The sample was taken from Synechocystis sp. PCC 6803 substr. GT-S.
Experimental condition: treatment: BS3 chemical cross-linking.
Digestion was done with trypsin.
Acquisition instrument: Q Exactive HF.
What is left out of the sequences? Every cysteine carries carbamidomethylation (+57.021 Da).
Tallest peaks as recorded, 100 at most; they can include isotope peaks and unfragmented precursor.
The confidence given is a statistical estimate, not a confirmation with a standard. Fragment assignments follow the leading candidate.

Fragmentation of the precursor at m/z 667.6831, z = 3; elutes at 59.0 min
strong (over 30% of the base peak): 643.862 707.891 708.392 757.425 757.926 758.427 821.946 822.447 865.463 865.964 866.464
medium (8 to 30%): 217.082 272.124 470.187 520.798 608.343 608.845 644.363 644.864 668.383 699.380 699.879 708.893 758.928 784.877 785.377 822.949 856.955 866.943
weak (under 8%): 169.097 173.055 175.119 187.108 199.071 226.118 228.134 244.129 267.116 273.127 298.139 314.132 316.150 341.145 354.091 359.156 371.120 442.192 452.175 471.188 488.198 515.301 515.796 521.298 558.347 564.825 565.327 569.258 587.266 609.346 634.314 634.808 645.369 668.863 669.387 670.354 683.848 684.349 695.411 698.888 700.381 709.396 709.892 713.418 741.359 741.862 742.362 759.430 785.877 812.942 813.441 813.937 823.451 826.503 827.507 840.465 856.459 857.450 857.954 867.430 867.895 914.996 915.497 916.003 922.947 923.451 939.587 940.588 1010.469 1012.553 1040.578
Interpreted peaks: 175.12 y1 +R | 558.35 y4 +NIR | 564.83 y10++ | 608.34 y11++ +S | 643.86 y12++ +A | 707.89 y13++ +Q | 757.43 y14++ +V | 821.95 y15++ +E | 865.46 y16++ +S | 915.00 y17++ +V | 173.06 b2 +GD | 272.12 b3 +V | 359.16 b4 +S | 488.20 b5 +E | 587.27 b6 +V | 840.47 y7-NH3 | 1012.55 y9-NH3 | 698.89 y13-H2O++ | 699.38 y13-NH3++ | 812.94 y15-H2O++ | 813.44 y15-NH3++ | 856.46 y16-H2O++ | 856.96 y16-NH3++ | 341.15 b4-H2O | 470.19 b5-H2O | 569.26 b6-H2O | 244.13 a3 | 169.10 int VS-H2O | 187.11 int VS | 199.07 int SE-H2O | 217.08 int SE | 228.13 int VQ | 298.14 int VSE-H2O | 316.15 int VSE | 273.13 b3 M+1 | 471.19 b5-H2O M+1 | 565.33 y10++ M+1 | 608.85 y11++ M+1 | 609.35 y11++ M+2 | 644.36 y12++ M+1 | 644.86 y12++ M+2 | 645.37 y12++ M+3 | 699.88 y13-NH3++ M+1 | 700.38 y13-NH3++ M+2 | 708.39 y13++ M+1 | 708.89 y13++ M+2 | 709.40 y13++ M+3 | 757.93 y14++ M+1 | 758.43 y14++ M+2 | 758.93 y14++ M+3 | 813.94 y15-NH3++ M+1 | 822.45 y15++ M+1 | 822.95 y15++ M+2 | 823.45 y15++ M+3 | 857.45 y16-NH3++ M+1 | 857.95 y16-NH3++ M+2 | 865.96 y16++ M+1 | 866.46 y16++ M+2 | 915.50 y17++ M+1 | 916.00 y17++ M+2
Candidate peptides:
* GDVSEVQASVTAGIENIRR (prob. 0.99)
Formula: C82H141N27O31 | Share of listed intensity explained: 83% | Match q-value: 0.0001 | Protein match: Carboxysome shell protein CcmK1 (ccmK1, P72760) | Residues: 48-66 | Neutral mass: 2000.027 Da | Residues whose order the peaks leave open: G1-D2, V10-E15, N16-R18